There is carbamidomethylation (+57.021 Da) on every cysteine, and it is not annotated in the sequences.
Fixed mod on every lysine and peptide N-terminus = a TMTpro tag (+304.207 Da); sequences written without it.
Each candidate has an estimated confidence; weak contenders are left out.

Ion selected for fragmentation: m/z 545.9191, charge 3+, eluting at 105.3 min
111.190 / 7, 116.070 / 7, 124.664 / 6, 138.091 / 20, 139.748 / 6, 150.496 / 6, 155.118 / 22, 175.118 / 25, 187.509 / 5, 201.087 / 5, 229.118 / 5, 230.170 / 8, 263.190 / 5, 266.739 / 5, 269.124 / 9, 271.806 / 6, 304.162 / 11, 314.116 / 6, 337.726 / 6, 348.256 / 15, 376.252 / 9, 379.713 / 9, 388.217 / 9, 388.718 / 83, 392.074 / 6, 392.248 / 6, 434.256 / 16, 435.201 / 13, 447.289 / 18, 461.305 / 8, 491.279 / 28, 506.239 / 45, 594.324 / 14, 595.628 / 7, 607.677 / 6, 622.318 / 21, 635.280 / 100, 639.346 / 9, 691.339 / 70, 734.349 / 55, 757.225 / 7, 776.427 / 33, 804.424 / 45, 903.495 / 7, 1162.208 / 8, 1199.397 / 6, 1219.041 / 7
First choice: EGMS(ph)IVEAMER [0.99]
Molecular formula: C58[13C]7H112N15[15N]2O25PS2 | Mass error: -0.9 ppm | Share of listed intensity explained: 56% | Neutral mass: 1634.735 Da
Annotation: y1 +R (175.118), y2 +E (304.162), y3 +M (435.201), y4 +A (506.239), y5 +E (635.280), y6 +V (734.349), b1 +E (434.256), b2 +G (491.279), b3 +M (622.318), b4-H3PO4 (691.339), b5-H3PO4 (804.424), b6-H3PO4 (903.495), a3 (594.324), int EA (201.087), int VE (229.118)

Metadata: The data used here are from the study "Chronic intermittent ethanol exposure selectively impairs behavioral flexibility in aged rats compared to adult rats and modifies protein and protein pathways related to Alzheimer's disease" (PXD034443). Source species: Rattus norvegicus. Experimental condition: material: hippocampus; time: aged (70 weeks old at start); extract: phosphopeptide enrichment; tmt mix: ethanol gavage and water gavage rats; fraction: 5. The peptides come from proteins digested with trypsin. The data come from Q Exactive HF.